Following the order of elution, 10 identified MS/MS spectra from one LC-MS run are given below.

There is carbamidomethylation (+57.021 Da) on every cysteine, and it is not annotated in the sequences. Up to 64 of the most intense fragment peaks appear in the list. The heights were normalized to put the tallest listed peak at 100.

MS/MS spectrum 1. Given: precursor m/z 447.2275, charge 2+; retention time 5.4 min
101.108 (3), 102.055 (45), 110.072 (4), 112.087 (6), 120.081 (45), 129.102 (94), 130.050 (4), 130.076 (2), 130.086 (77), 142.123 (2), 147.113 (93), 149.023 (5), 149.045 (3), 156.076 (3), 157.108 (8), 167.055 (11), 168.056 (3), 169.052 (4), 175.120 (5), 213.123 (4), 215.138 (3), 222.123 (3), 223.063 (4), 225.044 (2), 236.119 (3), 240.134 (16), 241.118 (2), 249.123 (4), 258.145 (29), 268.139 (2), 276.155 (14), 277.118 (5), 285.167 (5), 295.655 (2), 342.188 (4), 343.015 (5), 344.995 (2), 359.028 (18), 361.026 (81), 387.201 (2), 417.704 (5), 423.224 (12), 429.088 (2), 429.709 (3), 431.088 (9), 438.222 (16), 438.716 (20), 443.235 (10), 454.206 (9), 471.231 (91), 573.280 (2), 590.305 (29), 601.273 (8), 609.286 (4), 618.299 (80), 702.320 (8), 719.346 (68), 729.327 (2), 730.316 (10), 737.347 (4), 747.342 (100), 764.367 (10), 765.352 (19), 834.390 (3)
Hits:
1. RQGEFEK (prob. 99%)
Mods: none | Error: +0.2 ppm
Fragment assignments:
101.108 → immonium K
102.055 → immonium E
112.087 → immonium R-NH3
120.081 → immonium F
129.102 → y1-H2O
130.086 → y1-NH3
147.113 → y1
236.119 → b4^2+
249.123 → internal EF-CO
258.145 → y2-H2O
268.139 → b2-NH3
276.155 → y2
277.118 → internal EF
285.167 → b2
342.188 → b3
423.224 → y3
438.222 → precursor-H2O^2+
438.716 → precursor-NH3^2+
443.235 → a4
454.206 → b4-NH3
471.231 → b4
590.305 → a5
601.273 → b5-NH3
609.286 → y5
618.299 → b5
719.346 → a6
729.327 → b6-H2O
730.316 → b6-NH3
737.347 → y6
747.342 → b6

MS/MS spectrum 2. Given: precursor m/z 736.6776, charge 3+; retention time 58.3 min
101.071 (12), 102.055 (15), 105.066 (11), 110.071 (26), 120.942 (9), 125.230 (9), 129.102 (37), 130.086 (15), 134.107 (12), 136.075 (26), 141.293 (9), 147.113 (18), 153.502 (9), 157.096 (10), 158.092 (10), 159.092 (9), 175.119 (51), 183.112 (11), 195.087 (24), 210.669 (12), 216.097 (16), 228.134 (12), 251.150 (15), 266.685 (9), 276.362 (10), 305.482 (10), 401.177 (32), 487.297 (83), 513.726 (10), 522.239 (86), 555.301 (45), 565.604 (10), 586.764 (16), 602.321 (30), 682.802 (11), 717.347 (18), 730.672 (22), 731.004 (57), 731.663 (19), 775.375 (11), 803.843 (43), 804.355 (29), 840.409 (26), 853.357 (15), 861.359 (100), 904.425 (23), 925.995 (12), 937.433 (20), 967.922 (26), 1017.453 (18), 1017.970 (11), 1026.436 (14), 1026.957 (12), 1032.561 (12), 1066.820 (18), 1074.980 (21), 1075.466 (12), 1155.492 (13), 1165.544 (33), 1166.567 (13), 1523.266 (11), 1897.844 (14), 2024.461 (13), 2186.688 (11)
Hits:
1. REDEERLDEVGYDDVGGVR (prob. 99%)
Mods: none | Error: +0.9 ppm
Fragment assignments:
102.055 → immonium E
129.102 → internal VG-CO
136.075 → immonium Y
157.096 → internal VG
158.092 → y1-NH3
175.119 → y1
401.177 → b3
487.297 → y5
513.726 → b8-NH3^2+
522.239 → b8^2+
586.764 → b9^2+
602.321 → y6
717.347 → y7
730.672 → precursor-H2O^3+
731.004 → precursor-NH3^3+
775.375 → y14^2+
803.843 → b13^2+
861.359 → b14^2+
904.425 → y16^2+
937.433 → y9
967.922 → b17^2+
1017.453 → b18^2+
1026.436 → b8-NH3
1155.492 → b9-NH3
1165.544 → y11

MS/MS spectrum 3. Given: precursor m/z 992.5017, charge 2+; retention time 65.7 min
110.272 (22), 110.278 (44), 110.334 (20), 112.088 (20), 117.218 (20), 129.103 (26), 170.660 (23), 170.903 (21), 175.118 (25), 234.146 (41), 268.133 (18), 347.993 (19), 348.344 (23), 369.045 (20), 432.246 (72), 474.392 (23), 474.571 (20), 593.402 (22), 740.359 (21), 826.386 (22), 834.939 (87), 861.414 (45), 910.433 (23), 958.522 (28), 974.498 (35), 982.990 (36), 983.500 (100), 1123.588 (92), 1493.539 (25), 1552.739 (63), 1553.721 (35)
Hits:
1. LSDCPRPAILPMSNPTSK (prob. 90%)
Mods: only the fixed ones | Error: -1.5 ppm | Protein's organism: Marchantia polymorpha
Fragment assignments:
112.088 → immonium R-NH3
129.103 → y1-H2O
234.146 → y2
432.246 → y4
826.386 → b7
834.939 → y15^2+
861.414 → y8
910.433 → b17-H2O^2+
974.498 → y9
983.500 → precursor-H2O^2+
1123.588 → b10

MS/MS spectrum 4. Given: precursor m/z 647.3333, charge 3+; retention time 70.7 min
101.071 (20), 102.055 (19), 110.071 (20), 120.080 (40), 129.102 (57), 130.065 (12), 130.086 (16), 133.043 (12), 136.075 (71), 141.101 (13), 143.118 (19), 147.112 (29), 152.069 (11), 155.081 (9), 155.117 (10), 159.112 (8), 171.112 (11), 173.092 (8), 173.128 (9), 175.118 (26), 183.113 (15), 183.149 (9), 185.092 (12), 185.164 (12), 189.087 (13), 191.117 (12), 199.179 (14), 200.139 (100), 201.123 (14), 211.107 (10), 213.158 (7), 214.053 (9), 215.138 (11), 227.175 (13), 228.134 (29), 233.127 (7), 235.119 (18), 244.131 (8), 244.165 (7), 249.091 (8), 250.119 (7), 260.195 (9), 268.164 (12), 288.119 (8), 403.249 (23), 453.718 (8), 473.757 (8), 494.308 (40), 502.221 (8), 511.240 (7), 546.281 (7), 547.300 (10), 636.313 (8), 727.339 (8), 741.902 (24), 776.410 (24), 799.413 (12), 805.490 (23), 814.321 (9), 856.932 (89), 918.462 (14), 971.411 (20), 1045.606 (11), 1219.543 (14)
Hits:
1. NLDDVRDGYSPTLPHLK (prob. 90%)
Mods: none | Error: -1.0 ppm | Protein's organism: Marchantia polymorpha
Fragment assignments:
110.071 → immonium H
129.102 → y1-H2O
130.086 → y1-NH3
136.075 → immonium Y
147.112 → y1
185.092 → internal SP
200.139 → a2
211.107 → b2-NH3
215.138 → internal TL
228.134 → b2
235.119 → internal PH
260.195 → y2
403.249 → y7^2+
494.308 → y4
741.902 → y13^2+
799.413 → y14^2+
805.490 → y7
856.932 → y15^2+

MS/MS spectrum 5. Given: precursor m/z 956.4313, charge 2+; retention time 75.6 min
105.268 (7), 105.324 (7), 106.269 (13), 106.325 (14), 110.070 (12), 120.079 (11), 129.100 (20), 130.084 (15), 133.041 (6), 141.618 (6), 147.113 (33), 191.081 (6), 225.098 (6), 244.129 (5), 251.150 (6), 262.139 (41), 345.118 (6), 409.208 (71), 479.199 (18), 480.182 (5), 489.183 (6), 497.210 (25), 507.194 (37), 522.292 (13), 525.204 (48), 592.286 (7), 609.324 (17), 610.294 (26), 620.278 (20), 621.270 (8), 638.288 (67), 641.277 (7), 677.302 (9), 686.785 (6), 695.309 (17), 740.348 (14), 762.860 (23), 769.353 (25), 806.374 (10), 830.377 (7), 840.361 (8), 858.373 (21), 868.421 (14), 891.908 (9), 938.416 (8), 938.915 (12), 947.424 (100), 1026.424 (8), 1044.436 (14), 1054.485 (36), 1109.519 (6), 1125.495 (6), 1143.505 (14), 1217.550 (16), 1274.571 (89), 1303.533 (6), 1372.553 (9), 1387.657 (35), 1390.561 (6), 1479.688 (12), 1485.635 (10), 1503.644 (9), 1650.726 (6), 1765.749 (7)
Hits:
1. EGNSHLGYGEVCSIFDK (prob. 99%)
Mods: only the fixed ones | Error: +0.6 ppm
Fragment assignments:
110.070 → immonium H
120.079 → immonium F
129.100 → y1-H2O
130.084 → y1-NH3
147.113 → y1
225.098 → internal SH
244.129 → y2-H2O
251.150 → internal HL
262.139 → y2
409.208 → y3
497.210 → a5
507.194 → b5-H2O
522.292 → y4
525.204 → b5
609.324 → y5
610.294 → a6
620.278 → b6-H2O
638.288 → b6
677.302 → b7-H2O
686.785 → b13-H2O^2+
695.309 → b7
762.860 → y13^2+
769.353 → y6
806.374 → y14^2+
830.377 → a8
840.361 → b8-H2O
858.373 → b8
868.421 → y7
891.908 → y16^2+
947.424 → precursor-H2O^2+
1026.424 → b10-H2O
1044.436 → b10
1054.485 → y9
1125.495 → b11-H2O
1143.505 → b11
1217.550 → y10
1274.571 → y11
1303.533 → b12
1372.553 → b13-H2O
1387.657 → y12
1390.561 → b13
1485.635 → b14-H2O
1503.644 → b14
1650.726 → b15
1765.749 → b16

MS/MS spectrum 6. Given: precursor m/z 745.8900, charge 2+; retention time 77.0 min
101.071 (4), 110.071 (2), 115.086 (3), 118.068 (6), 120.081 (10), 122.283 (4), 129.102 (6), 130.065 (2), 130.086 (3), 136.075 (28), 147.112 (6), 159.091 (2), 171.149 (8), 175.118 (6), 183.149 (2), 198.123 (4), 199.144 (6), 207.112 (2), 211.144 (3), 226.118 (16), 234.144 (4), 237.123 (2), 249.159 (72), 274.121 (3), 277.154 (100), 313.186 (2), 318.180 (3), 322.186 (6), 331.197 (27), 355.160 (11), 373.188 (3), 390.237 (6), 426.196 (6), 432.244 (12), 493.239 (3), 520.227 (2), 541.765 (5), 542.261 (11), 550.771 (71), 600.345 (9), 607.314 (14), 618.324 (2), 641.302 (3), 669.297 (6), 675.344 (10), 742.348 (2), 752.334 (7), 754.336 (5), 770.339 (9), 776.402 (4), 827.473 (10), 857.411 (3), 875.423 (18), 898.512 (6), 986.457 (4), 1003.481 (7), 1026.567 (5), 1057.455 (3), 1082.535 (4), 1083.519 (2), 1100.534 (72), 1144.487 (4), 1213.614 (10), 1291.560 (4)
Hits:
1. YLLPQEAGWTPSK at M+1 (prob. 90%)
Mods: none
Fragment assignments:
101.071 → immonium Q
129.102 → y1-H2O
130.086 → y1-NH3
136.075 → immonium Y
147.112 → y1
159.091 → immonium W
183.149 → internal LP-CO
198.123 → internal PQ-CO
211.144 → internal LP
226.118 → internal PQ
234.144 → y2
249.159 → a2
277.154 → b2
313.186 → y3-H2O
331.197 → y3
355.160 → internal PQE
390.237 → b3
426.196 → internal PQEA
432.244 → y4
493.239 → y9-H2O^2+
541.765 → y10-H2O^2+
542.261 → y10-NH3^2+
550.771 → y10^2+
607.314 → y11^2+
618.324 → y5
669.297 → internal PQEAGW
675.344 → y6
857.411 → y8-H2O
875.423 → y8
986.457 → y9-NH3
1003.481 → y9
1100.534 → y10
1213.614 → y11

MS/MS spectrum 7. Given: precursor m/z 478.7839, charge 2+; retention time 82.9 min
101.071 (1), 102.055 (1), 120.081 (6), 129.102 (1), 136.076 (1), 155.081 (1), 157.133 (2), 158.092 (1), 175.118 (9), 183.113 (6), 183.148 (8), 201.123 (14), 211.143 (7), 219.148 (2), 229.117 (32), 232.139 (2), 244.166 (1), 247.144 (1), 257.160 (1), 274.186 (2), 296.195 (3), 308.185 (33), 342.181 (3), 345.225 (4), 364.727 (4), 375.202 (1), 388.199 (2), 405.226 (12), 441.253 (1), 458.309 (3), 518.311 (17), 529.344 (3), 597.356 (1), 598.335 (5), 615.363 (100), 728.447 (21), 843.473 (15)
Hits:
1. LDLPLMVR (prob. 99%)
Mods: none | Error: +0.8 ppm | Protein's organism: Marchantia polymorpha
Fragment assignments:
158.092 → y1-NH3
175.118 → y1
183.148 → internal LP-CO
201.123 → a2
211.143 → internal LP
229.117 → b2
257.160 → y2-NH3
274.186 → y2
308.185 → y5^2+
342.181 → internal PLM
364.727 → y6^2+
388.199 → y3-NH3
405.226 → y3
441.253 → internal PLMV
518.311 → y4
598.335 → y5-NH3
615.363 → y5
728.447 → y6
843.473 → y7

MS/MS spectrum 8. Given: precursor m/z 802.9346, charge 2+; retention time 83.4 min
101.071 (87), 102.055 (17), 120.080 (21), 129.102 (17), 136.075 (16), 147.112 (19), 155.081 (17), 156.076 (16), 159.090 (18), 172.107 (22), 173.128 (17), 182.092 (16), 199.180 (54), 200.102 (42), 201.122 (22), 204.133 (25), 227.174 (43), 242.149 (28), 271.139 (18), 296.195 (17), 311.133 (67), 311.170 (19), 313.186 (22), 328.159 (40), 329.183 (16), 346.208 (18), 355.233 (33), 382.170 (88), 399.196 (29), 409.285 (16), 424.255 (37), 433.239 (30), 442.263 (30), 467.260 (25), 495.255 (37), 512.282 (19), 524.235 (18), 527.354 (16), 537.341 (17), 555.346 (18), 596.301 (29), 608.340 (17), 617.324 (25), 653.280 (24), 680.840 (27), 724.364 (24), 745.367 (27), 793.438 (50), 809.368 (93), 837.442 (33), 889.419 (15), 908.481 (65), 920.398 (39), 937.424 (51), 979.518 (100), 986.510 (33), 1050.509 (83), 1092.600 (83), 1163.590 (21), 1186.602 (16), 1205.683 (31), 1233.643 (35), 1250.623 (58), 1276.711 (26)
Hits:
1. LLQSLLQGVEM[Oxidation]TEK (prob. 99%)
Mods: oxidation on M11 | Error: +3.4 ppm | Protein's organism: Marchantia polymorpha
Fragment assignments:
101.071 → immonium Q
102.055 → immonium E
129.102 → y1-H2O
147.112 → y1
199.180 → a2
227.174 → b2
355.233 → b3
424.255 → b4-H2O
442.263 → b4
524.235 → y4
527.354 → a5
537.341 → b5-H2O
555.346 → b5
653.280 → y5
680.840 → y12-H2O^2+
745.367 → y7-CH4SO
809.368 → y7
920.398 → y8-NH3
937.424 → y8
986.510 → y9-CH4SO
1050.509 → y9
1163.590 → y10
1250.623 → y11

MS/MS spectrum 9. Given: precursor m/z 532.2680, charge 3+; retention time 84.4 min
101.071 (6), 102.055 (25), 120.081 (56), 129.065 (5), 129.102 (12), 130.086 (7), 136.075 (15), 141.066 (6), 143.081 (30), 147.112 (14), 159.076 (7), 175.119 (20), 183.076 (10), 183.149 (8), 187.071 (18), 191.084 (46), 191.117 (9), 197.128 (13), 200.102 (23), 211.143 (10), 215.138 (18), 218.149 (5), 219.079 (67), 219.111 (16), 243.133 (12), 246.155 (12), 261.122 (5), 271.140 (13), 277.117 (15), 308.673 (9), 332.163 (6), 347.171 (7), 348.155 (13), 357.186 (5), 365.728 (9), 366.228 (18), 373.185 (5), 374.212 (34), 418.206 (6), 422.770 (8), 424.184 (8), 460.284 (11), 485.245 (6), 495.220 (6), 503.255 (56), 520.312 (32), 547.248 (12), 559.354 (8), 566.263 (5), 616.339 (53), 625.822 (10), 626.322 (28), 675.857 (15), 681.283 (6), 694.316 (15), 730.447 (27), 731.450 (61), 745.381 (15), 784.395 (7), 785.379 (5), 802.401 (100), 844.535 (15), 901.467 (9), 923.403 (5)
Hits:
1. AQAFEFVGELEQAR (prob. 99%)
Mods: none | Error: +2.2 ppm
Fragment assignments:
101.071 → immonium Q
102.055 → immonium E
120.081 → immonium F
159.076 → internal GE-CO
175.119 → y1
183.076 → b2-NH3
187.071 → internal GE
191.117 → internal AF-CO
200.102 → b2
215.138 → internal EL-CO
219.111 → internal AF
243.133 → internal EL
246.155 → y2
271.140 → b3
277.117 → internal FE
308.673 → y5^2+
347.171 → internal QAF
348.155 → internal AFE
357.186 → y3-NH3
374.212 → y3
418.206 → b4
424.184 → internal FEF
485.245 → y4-H2O
495.220 → internal AFEF
503.255 → y4
547.248 → b5
616.339 → y5
694.316 → b6
745.381 → y6
784.395 → y7-H2O
785.379 → y7-NH3
802.401 → y7
901.467 → y8

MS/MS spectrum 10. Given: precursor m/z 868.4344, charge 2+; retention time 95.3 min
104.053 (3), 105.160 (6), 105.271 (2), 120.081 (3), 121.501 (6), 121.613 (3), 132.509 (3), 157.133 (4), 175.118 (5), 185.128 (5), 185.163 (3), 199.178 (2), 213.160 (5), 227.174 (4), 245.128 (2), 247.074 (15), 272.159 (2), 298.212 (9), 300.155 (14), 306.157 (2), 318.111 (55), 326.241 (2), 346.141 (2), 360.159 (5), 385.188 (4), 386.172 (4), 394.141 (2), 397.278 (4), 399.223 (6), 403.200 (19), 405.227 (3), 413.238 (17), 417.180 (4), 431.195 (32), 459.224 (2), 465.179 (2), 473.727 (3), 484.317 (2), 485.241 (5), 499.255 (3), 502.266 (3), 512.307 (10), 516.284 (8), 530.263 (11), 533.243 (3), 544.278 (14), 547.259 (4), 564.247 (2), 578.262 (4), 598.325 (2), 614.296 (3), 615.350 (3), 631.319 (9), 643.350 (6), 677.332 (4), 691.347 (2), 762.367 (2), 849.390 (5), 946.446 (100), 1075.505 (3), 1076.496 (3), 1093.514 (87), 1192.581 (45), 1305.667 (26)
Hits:
1. MDAILVFPSMPEVMR (prob. 99%)
Mods: none | Error: +2.0 ppm | Protein's organism: Marchantia polymorpha
Fragment assignments:
104.053 → immonium M
120.081 → immonium F
157.133 → internal AI-CO
175.118 → y1
185.128 → internal AI
185.163 → internal LV-CO
199.178 → internal IL-CO
213.160 → internal LV
227.174 → internal IL
245.128 → internal FP
247.074 → b2
298.212 → internal AIL
300.155 → internal DAI
306.157 → y2
318.111 → b3
326.241 → internal ILV
360.159 → internal EVM
397.278 → internal AILV
403.200 → a4
405.227 → y3
413.238 → internal DAIL
431.195 → b4
473.727 → y8^2+
516.284 → a5
544.278 → b5
547.259 → y9^2+
614.296 → y5-NH3
615.350 → a6
631.319 → y5
643.350 → b6
762.367 → y6
849.390 → y7
946.446 → y8
1075.505 → y9-H2O
1076.496 → y9-NH3
1093.514 → y9
1192.581 → y10
1305.667 → y11

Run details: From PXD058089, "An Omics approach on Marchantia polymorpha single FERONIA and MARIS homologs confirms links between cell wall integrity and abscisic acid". Sample source (organism): Marchantia polymorpha. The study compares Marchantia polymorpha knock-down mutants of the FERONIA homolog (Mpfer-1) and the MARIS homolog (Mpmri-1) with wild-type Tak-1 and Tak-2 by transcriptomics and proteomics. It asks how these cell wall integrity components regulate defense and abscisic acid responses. Recorded for this sample: run type: fraction series; material: thallus with rhizoids; pooled conditions: Tak-1, Tak-2, Mpfer-1, Mpmri-1; extract: strong cation exchange fractionation; fraction: SCX fraction 8. Proteolytic enzyme: trypsin. Instrument used: Q Exactive Plus. Fragmentation used: HCD.